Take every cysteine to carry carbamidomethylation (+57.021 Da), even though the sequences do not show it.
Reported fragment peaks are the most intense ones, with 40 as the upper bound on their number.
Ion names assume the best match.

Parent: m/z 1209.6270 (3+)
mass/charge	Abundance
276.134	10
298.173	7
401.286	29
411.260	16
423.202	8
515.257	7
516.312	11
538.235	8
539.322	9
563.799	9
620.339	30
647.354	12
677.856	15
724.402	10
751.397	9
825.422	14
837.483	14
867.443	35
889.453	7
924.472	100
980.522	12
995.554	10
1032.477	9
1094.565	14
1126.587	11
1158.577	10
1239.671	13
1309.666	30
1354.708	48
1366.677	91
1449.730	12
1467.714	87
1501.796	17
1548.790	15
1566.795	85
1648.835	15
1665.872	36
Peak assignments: y3+ (401.286) | y4+ (516.312) | y5+ (647.354) | y7+ (867.443) | y8+ (980.522) | y9+ (1094.565) | y11+ (1309.666) | y12+ (1366.677) | y13+ (1467.714) | y14+ (1566.795) | y15+ (1665.872) | b3+ (298.173) | b4+ (411.260) | b5+ (539.322) | b8+ (724.402) | b9+ (837.483) | b11+ (995.554) | b12+ (1126.587) | b13+ (1239.671) | b14+ (1354.708) | b15+ (1501.796) | b16+ (1648.835) | y13-H2O+ (1449.730) | y14-H2O+ (1548.790) | int(FQ) (276.134) | int(FFQ) (423.202)
Putative peptide: SPLLQGGALSAMLDFFQALVVTGTNNLGYMDLLR picked at isotope +1 (prob. 90%)
Chemical formula: C163H261N41O48S2
Calculated mass: 3624.8684 Da
From protein: Cullin-associated NEDD8-dissociated protein 1 (CAND1, Q86VP6)
Neutral mass: 3625.859 Da (M+1 peak)

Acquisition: Organism(s): Homo sapiens. Sample details: material: lung tissue; clinical group: lung adenocarcinoma tumor; method: nanoLC-MS/MS, Q Exactive Plus, data-dependent, label-free. The digest was prepared with trypsin. Peptide fragmentation: HCD.